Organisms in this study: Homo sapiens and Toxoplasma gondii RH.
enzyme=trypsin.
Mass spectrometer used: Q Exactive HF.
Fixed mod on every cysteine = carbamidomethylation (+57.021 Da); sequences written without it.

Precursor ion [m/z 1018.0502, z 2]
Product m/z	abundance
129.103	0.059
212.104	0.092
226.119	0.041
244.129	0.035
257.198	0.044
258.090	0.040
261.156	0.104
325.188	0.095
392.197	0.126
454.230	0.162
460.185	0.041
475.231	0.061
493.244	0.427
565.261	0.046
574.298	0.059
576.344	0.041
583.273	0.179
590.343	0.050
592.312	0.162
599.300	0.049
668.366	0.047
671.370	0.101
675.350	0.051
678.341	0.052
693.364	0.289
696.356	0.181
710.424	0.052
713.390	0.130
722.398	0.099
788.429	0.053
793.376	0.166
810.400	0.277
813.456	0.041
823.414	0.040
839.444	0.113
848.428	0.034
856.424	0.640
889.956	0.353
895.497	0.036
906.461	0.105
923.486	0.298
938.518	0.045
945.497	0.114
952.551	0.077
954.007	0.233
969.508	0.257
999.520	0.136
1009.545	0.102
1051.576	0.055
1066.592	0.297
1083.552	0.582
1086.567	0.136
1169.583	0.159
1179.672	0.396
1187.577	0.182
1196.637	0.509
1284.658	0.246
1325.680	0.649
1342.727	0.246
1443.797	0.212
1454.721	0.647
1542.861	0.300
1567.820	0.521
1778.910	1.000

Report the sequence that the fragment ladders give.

With m/z 1018.0502 and charge 2+, the precursor has a neutral mass of 2034.086 Da.

Starting from water plus a proton (19.018), the y series reads from the C-terminus:
y2 261.156: +242.138 = tentatively E + L/I, or K + N, order unknown
y3 392.197: +131.041 = M
y4 493.244: +101.047 = T
y5 592.312: +99.068 = V
y6 693.364: +101.052 = T
y7 856.424: +163.060 = Y
y8 969.508: +113.084 = L/I
y9 1083.552: +114.044 = N
y10 1196.637: +113.085 = L/I
y11 1325.680: +129.043 = E
y12 1454.721: +129.041 = E
y13 1567.820: +113.099 = L/I
y15 1778.910: +211.090 = tentatively N + P, order unknown
From the final y ion to the whole peptide (MH+): 256.18 = a mass that would fit K + K

The b-ion series, read from the N-terminus, with a start of 1.007 (one proton):
b2 257.198: +256.191 = a mass that would fit K + K
b? 710.424: +453.226 = a gap (residues unknown)
b? 952.551: +242.127 = tentatively E + L/I, or K + N, order unknown
b? 1066.592: +114.041 = N
b? 1179.672: +113.080 = L/I
b? 1342.727: +163.055 = Y
b? 1542.861: +200.134 = tentatively L/I + S, or T + V, order unknown

Sequence with mass gaps: <gap 256.191><gap 211.090>LEELNLYTVTM<gap 242.138>. L stands for leucine or isoleucine, which have the same mass.

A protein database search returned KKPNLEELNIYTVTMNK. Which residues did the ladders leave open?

The gap of 256.191 is KK, calculated 256.190.
The gap of 211.090 is PN, calculated 211.096.
The gap of 242.138 is NK, calculated 242.138.
The whole peptide comes to 2034.082 Da, against 2034.086 measured.

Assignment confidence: 0.99
Peak identities: 129.103 -> y1-H2O, 212.104 -> int(PN), 244.129 -> y2-NH3, 257.198 -> b2, 261.156 -> y2, 325.188 -> int(PNL), 392.197 -> y3, 454.230 -> int(PNLE), 475.231 -> y4-H2O, 493.244 -> y4, 574.298 -> y5-H2O, 583.273 -> int(PNLEE), 590.343 -> b10++, 592.312 -> y5, 675.350 -> y6-H2O, 693.364 -> y6, 696.356 -> int(PNLEEL), 710.424 -> b6, 713.390 -> b12-H2O++, 722.398 -> b12++, 813.456 -> b14-H2O++, 856.424 -> y7, 889.956 -> y15++, 945.497 -> y16-NH3++, 952.551 -> b8, 954.007 -> y16++, 969.508 -> y8, 1009.545 -> precursor-NH3++, 1066.592 -> b9, 1083.552 -> y9, 1179.672 -> b10, 1196.637 -> y10, 1325.680 -> y11, 1342.727 -> b11, 1443.797 -> b12, 1454.721 -> y12, 1542.861 -> b13, 1567.820 -> y13, 1778.910 -> y15